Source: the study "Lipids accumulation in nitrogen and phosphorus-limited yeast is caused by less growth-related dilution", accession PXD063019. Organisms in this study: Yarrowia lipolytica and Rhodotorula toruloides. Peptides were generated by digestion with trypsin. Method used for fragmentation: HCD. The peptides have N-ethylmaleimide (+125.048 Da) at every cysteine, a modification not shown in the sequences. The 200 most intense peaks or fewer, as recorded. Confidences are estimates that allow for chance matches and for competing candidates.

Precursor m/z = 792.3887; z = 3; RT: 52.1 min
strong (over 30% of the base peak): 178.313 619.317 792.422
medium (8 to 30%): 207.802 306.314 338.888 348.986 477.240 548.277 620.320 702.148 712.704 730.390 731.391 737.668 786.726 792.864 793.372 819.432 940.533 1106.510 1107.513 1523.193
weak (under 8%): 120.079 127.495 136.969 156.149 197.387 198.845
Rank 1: YRPALEPLSGGGAGDDSIAANTSR
Reliability: strong, 90%
Theoretical neutral mass: 2374.1513 Da
Mass error: -3.0 ppm
Bond coverage: 7 of 23
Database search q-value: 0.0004
Protein match: Cytoplasmic protein (FGENESH: predicted gene_5.595, A0A0K3CBQ8)
Position in protein: 398-421
Order not shown by the fragments: Y1-E6, P7-L8, S9-A13, G14-D16, S17-I18, N21-R24
Identified fragments: 477.24 y4 | 548.28 y5 | 619.32 y6 | 620.32 y6 13C | 730.39 b6 | 731.39 b6 13C | 786.73 precursor-NH3+++ | 819.43 y8 | 940.53 b8 | 1106.51 y11 | 1107.51 y11 13C